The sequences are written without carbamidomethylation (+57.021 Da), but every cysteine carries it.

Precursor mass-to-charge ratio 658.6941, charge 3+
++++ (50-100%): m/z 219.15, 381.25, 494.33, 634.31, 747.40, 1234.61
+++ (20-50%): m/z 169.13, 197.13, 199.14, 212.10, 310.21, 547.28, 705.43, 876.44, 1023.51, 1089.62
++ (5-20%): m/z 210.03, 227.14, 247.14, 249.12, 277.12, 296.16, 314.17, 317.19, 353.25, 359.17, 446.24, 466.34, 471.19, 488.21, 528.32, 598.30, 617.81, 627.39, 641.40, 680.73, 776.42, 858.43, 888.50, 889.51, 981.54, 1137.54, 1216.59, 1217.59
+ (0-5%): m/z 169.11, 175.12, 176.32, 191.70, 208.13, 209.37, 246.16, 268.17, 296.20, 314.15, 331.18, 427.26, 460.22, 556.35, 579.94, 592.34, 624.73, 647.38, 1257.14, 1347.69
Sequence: FVPVLAIPNFELSTEAAR
Chance of being right: 99%
Modifications: none
Calculated monoisotopic mass: 1973.0622 Da
Precursor error: -0.9 ppm
Backbone bonds with an ion: 14 of 17
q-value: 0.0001
From protein: Homoserine kinase (thrB, P73646)
Position in protein: 166-183
Taxon: Synechocystis sp.
Neutral mass: 1973.060 Da
Ions assigned: 169.13: int(VP-CO), 175.12: y1, 197.13: int(VP), 212.10: int(PN), 219.15: a2, 246.16: y2, 247.14: b2, 249.12: int(FE-CO), 277.12: int(FE), 296.20: int(VPV), 310.21: int(PVL), 317.19: y3, 359.17: int(PNF), 381.25: int(PVLA), 446.24: y4, 488.21: int(PNFE), 494.33: int(PVLAI), 547.28: y5, 556.35: b5, 617.81: y11++, 627.39: b6, 634.31: y6, 747.40: y7, 858.43: y8-H2O, 876.44: y8, 1023.51: y9, 1137.54: y10, 1216.59: y11-H2O, 1217.59: y11-NH3, 1234.61: y11, 1347.69: y12

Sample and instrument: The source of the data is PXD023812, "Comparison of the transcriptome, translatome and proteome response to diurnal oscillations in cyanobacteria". Species sampled: Synechocystis sp. PCC 6803 substr. GT-I. Conditions of this sample: strain: PCC 6803 substrain GT-I; material: cells; medium: BG-11; setting: turbidostat photobioreactor, artificial day-night light regime, 7% CO2. The proteins were cleaved with trypsin. Acquisition details: instrument Q Exactive HF, fragmentation HCD.